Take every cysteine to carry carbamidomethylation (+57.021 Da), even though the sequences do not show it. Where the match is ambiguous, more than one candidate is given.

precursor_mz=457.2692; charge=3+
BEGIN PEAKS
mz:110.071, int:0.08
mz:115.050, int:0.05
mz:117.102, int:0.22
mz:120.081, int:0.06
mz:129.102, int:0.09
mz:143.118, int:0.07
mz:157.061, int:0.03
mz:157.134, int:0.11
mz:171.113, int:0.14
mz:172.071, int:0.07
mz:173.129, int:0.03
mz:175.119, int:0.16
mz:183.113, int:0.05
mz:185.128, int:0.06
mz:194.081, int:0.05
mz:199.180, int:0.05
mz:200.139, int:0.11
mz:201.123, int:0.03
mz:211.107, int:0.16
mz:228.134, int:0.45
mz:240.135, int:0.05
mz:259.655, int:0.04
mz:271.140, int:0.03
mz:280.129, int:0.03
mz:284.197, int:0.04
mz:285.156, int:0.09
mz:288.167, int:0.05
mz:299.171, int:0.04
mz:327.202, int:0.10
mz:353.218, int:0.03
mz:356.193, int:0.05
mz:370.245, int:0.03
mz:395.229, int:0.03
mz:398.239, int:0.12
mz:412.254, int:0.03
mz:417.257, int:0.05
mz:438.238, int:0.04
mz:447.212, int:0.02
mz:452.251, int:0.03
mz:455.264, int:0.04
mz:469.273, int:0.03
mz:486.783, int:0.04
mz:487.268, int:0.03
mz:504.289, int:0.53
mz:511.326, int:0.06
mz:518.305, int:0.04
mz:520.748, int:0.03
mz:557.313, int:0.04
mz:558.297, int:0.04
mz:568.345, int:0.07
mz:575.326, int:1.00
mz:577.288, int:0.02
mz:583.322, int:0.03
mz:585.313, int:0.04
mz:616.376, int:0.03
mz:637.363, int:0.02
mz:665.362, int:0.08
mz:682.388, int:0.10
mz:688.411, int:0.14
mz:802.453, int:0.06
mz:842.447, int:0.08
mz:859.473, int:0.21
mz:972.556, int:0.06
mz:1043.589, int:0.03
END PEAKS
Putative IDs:
#1 VQVALGNIASK[GG]R	99%
Mods: a diglycine remnant of ubiquitin on K11; Calculated mass: 1368.7837 Da; Precursor error: +1.5 ppm; Share of listed intensity explained: 77%; From protein: Dynactin subunit 3 (Dctn3, Q9Z0Y1); Position in protein: 40-51
Identified fragments:
575.33 y4+
504.29 y3+
228.13 b2+
859.47 y7+
175.12 y1+
211.11 b2-NH3+
688.41 y5+
171.11 int. VA
398.24 b4+
200.14 a2+
157.13 int. AL-CO
682.39 b7+
327.20 b3+
285.16 int. LGN
665.36 b7-NH3+
842.45 y7-NH3+
172.07 int. GN
143.12 int. VA-CO
568.35 b6+
802.45 y6+
185.13 int. AL
511.33 b5+
972.56 y8+
417.26 y2+
356.19 int. ALGN
288.17 y4++
299.17 int. QVA
284.20 int. VAL
486.78 y8++
558.30 y4-NH3+
557.31 y4-H2O+
412.25 int. QVAL
370.25 a4+
1043.59 y9+

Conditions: The sample material stems from Mus musculus. Experimental condition: material: macrophages; treatment: vehicle (PBS); extract: K-ε-GG ubiquitin remnant peptide enrichment. Protease for the digest: trypsin. Peptides were fragmented with HCD and the spectra were recorded on Q Exactive.